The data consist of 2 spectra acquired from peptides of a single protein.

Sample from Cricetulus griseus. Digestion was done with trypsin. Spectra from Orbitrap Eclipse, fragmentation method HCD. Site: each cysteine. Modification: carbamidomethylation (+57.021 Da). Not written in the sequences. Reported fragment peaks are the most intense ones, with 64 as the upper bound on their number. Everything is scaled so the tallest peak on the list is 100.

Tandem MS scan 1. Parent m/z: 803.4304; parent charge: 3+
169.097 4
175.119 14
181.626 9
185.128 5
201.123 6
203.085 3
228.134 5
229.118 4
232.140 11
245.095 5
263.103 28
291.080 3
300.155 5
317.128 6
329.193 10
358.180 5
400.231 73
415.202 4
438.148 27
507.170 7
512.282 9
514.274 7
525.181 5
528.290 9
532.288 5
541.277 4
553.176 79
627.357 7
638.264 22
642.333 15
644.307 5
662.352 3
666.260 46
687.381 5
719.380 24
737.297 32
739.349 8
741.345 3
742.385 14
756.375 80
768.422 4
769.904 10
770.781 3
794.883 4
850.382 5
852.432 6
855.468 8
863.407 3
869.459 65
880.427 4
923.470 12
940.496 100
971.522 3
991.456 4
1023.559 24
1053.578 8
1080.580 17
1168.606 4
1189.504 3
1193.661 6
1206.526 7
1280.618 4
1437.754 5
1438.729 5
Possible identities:
- AMNLDVLLTPM[Oxidation]LGPALDLNAPGR - 99%
Peak annotations:
169.097 4 none
175.119 14 y1
181.626 9 none
185.128 5 none
201.123 6 none
203.085 3 b2
228.134 5 none
229.118 4 none
232.140 11 y2
245.095 5 none
263.103 28 none
291.080 3 none
300.155 5 internal ALD
317.128 6 b3
329.193 10 y3
358.180 5 internal PM[Oxidation]L
400.231 73 y4
415.202 4 internal PM[Oxidation]LG
438.148 27 none
507.170 7 none
512.282 9 y10(2+)
514.274 7 y5
525.181 5 none
528.290 9 none
532.288 5 none
541.277 4 none
553.176 79 none
627.357 7 y6
638.264 22 none
642.333 15 none
644.307 5 b6
662.352 3 none
666.260 46 none
687.381 5 y14-CH4SO(2+)
719.380 24 y14(2+)
737.297 32 none
739.349 8 none
741.345 3 none
742.385 14 y7
756.375 80 none
768.422 4 none
769.904 10 y15(2+)
770.781 3 none
794.883 4 none
850.382 5 none
852.432 6 none
855.468 8 y8
863.407 3 none
869.459 65 none
880.427 4 none
923.470 12 none
940.496 100 none
971.522 3 b9
991.456 4 none
1023.559 24 y10
1053.578 8 none
1080.580 17 y11
1168.606 4 none
1189.504 3 none
1193.661 6 y12
1206.526 7 none
1280.618 4 none
1437.754 5 y14
1438.729 5 none

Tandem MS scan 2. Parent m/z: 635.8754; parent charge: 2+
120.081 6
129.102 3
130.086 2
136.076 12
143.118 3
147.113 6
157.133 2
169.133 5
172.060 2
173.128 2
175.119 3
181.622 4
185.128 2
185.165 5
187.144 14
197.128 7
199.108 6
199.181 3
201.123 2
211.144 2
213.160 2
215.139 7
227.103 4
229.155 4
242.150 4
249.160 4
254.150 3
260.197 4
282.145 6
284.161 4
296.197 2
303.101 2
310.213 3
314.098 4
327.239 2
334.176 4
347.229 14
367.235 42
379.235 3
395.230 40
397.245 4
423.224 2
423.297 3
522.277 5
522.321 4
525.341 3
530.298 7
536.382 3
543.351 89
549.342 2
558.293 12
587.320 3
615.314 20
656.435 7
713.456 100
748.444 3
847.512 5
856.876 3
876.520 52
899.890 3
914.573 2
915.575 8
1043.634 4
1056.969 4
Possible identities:
- [Gln->pyro-Glu]-QGLLYGIPVSLK - 99%
Peak annotations:
120.081 6 none
129.102 3 y1-H2O
130.086 2 y1-NH3
136.076 12 imm Y
143.118 3 none
147.113 6 y1
157.133 2 none
169.133 5 internal PV-CO
172.060 2 none
173.128 2 internal SL-CO
175.119 3 none
181.622 4 none
185.128 2 none
185.165 5 none
187.144 14 none
197.128 7 internal PV
199.108 6 none
199.181 3 none
201.123 2 internal SL
211.144 2 internal IP
213.160 2 none
215.139 7 none
227.103 4 none
229.155 4 none
242.150 4 none
249.160 4 none
254.150 3 a3
260.197 4 y2
282.145 6 b3
284.161 4 internal PVS
296.197 2 none
303.101 2 none
310.213 3 internal IPV
314.098 4 none
327.239 2 none
334.176 4 internal LYG
347.229 14 y3
367.235 42 a4
379.235 3 none
395.230 40 b4
397.245 4 internal IPVS
423.224 2 none
423.297 3 none
522.277 5 none
522.321 4 none
525.341 3 y5-H2O
530.298 7 a5
536.382 3 none
543.351 89 y5
549.342 2 none
558.293 12 b5
587.320 3 a6
615.314 20 b6
656.435 7 y6
713.456 100 y7
748.444 3 none
847.512 5 none
856.876 3 none
876.520 52 y8
899.890 3 none
914.573 2 none
915.575 8 none
1043.634 4 none
1056.969 4 none

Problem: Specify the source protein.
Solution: Fatty-acid amide hydrolase 1 (Faah, G3GYM8).

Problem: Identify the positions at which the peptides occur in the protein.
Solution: QGLLYGIPVSLK (131-142), AMNLDVLLTPMLGPALDLNAPGR (464-486).

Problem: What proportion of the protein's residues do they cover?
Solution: The covered part amounts to 35 of 579 residues (6%).